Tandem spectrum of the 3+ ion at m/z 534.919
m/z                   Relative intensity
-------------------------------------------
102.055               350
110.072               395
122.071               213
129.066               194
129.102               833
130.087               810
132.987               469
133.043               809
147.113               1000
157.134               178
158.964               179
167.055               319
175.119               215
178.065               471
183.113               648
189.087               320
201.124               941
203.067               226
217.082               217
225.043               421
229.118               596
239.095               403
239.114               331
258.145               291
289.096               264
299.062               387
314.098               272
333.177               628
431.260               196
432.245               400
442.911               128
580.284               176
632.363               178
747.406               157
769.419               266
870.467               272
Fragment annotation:
147.113 → y1
201.124 → a2
129.102 → y1-H2O
130.087 → y1-NH3
133.043 → immonium C(cam)
333.177 → y3
229.118 → b2
432.245 → y4
110.072 → immonium H
102.055 → immonium E
258.145 → y2-H2O
870.467 → y8
769.419 → y7
632.363 → y6
Sequence: LDSEC[Carbamidomethyl]QTHTVVGQ[Deamidated]K (95%)
Mods: carbamidomethylation on C5 and deamidation on Q13
Calculated mass: 1601.7355 Da
Explained intensity: 55%
Order taken from the database: L1-D2, S3-Q6, T9-V10, G12-Q13

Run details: Species: Rattus norvegicus. Scent marks, urine or clitoral gland extracts diluted in 25 mM ammonium bicarbonate, in-solution trypsin digestion; nanoLC C18 (50 cm) 3-40% acetonitrile gradient, Q Exactive or Q Exactive HF, DDA top-10 HCD, label-free quantification. The sample: method: nanoLC-MS/MS, data-dependent acquisition, label-free. Proteolysis: trypsin.